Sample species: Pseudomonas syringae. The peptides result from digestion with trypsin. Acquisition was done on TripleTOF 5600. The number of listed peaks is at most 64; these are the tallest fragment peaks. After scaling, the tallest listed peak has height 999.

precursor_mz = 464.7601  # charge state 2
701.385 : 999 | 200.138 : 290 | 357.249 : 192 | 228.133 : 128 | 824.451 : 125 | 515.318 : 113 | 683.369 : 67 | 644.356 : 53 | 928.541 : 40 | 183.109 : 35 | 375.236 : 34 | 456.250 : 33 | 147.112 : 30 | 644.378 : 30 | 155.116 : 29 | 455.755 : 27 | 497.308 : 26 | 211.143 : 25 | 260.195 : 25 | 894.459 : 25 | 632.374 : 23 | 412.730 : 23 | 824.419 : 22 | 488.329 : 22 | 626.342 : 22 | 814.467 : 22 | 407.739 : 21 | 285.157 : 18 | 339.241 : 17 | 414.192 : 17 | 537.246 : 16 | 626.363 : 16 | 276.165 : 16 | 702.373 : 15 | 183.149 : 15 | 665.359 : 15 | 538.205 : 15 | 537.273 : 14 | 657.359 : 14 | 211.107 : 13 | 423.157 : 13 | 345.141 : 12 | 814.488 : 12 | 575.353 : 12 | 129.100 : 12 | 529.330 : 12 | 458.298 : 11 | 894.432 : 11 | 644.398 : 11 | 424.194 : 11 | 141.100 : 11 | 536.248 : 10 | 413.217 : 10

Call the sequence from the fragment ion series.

Converting the precursor at m/z 464.7601 (2+) to neutral mass gives 927.506 Da.

y ladder (C-terminus first), start = water + proton (19.018):
y1 147.112: +128.094 = K
y2 260.195: +113.083 = L/I
y3 357.249: +97.054 = P
y4 458.298: +101.049 = T
y5 515.318: +57.020 = G
y6 644.356: +129.038 = E
y7 701.385: +57.029 = G
y8 814.467: +113.082 = L/I
From: last y ion; to: whole peptide (MH+); difference: 114.05 = N

Stepping through the b ions from the N-terminus, beginning from a proton (1.007):
b2 228.133: +227.126 = possibly A + R, or L/I + N, or Q + V
b3 285.157: +57.024 = G
b4 414.192: +129.035 = E

This spectrum was matched to NLGEGTPLK, which has a computed mass of 927.503 Da. Note that the steps do not separate L from I.

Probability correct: 99%
Identified fragments:
* 129.100 = y1-H2O
* 147.112 = y1
* 183.149 = internal PL-CO
* 200.138 = a2
* 211.107 = b2-NH3
* 211.143 = internal PL
* 228.133 = b2
* 260.195 = y2
* 285.157 = b3
* 339.241 = y3-H2O
* 345.141 = internal GEGT
* 357.249 = y3
* 407.739 = y8²⁺
* 414.192 = b4
* 455.755 = parent-H2O²⁺
* 456.250 = parent-NH3²⁺
* 458.298 = y4
* 497.308 = y5-H2O
* 515.318 = y5
* 626.342 = y6-H2O
* 644.356 = y6
* 683.369 = y7-H2O
* 701.385 = y7
* 814.467 = y8